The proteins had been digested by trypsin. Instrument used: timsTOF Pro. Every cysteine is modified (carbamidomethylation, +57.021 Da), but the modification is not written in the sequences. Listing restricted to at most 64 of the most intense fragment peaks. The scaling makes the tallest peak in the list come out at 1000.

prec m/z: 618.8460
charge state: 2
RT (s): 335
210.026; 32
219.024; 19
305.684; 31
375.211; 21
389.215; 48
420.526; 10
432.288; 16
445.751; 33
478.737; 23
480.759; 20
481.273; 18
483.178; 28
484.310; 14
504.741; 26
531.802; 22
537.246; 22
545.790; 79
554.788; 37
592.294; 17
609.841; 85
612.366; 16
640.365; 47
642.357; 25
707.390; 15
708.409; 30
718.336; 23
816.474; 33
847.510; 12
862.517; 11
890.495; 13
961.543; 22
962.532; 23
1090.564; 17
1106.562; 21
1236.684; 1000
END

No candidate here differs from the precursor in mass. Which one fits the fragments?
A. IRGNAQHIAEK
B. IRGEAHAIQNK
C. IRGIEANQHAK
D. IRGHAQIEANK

It's A: IRGNAQHIAEK.

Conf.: 95%
Peak labels: p 1236.684, p-H2O^2 609.841, b_10^2 545.790, b_7^2 389.215, b_6 640.365, b_8^2 445.751, b_9 961.543, y_10-NH3 1106.562, b_9^2 481.273, b_10 1090.564, y_6-H2O 707.390, b_8 890.495